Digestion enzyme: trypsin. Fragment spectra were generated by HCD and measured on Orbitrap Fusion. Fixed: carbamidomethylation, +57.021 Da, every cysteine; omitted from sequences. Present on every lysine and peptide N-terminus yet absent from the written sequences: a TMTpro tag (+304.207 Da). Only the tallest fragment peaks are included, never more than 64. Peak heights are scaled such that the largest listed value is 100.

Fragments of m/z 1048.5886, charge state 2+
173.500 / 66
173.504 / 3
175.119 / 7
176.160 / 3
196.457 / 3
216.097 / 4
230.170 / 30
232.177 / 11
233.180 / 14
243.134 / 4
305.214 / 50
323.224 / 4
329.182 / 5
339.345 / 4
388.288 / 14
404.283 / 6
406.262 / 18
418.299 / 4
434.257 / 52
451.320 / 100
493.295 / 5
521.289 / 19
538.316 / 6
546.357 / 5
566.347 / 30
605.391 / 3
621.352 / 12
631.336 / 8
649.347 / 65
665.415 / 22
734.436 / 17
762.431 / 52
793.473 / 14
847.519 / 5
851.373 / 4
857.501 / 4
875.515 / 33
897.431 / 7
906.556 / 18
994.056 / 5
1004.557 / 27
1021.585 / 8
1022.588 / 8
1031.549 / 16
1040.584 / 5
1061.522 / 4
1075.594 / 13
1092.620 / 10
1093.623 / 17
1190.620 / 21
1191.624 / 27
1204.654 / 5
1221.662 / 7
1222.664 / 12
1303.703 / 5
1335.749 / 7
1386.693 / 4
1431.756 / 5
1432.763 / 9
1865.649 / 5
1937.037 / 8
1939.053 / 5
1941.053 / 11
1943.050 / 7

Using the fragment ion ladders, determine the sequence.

Precursor at m/z 1048.5886 and 2+, hence neutral mass 2095.163 Da.

Beginning at water plus a proton (19.018), read the y ions from the C-terminus:
y1 451.320: +432.302 = K(+304.21)
y2 566.347: +115.027 = D
y3 665.415: +99.068 = V
y4 793.473: +128.058 = Q
y5 906.556: +113.083 = L/I
y6 1021.585: +115.029 = D
y7 1092.620: +71.035 = A
y8 1221.662: +129.042 = E
Difference between MH+ and the last y ion: 874.51 = a gap that this step does not resolve

b series from the N-terminal end, starting value H+ (1.007):
b1 434.257: +433.250 = E with the terminal +304.21
b2 521.289: +87.032 = S
b3 649.347: +128.058 = Q
b4 762.431: +113.084 = L/I
b5 875.515: +113.084 = L/I
b6 1004.557: +129.042 = E
b7 1075.594: +71.037 = A
b8 1190.620: +115.026 = D
b9 1303.703: +113.083 = L/I
b10 1431.756: +128.053 = Q
Step from the final b ion to the whole peptide (MH+ - H2O): 646.40 = a gap that this step does not resolve

Matched to ESQLLEADLQVDK, 2095.166 Da calc. The masses do not tell L from I, so that choice is not read from the ladders.

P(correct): 99%
Identified fragments:
internal SQ 216.097
internal LE 243.134
cleaved tag 305.214
internal SQL 329.182
a1 406.262
b1 434.257
y1 451.320
a2 493.295
b2 521.289
y2 566.347
a3 621.352
b3-H2O 631.336
b3 649.347
y3 665.415
a4 734.436
b4 762.431
y4 793.473
a5 847.519
b5-H2O 857.501
b5 875.515
y5 906.556
b6 1004.557
y6 1021.585
y6 M+1 1022.588
b7 1075.594
y7 1092.620
b8 1190.620
b8 M+1 1191.624
y8 1221.662
b9 1303.703
b10 1431.756
b10 M+1 1432.763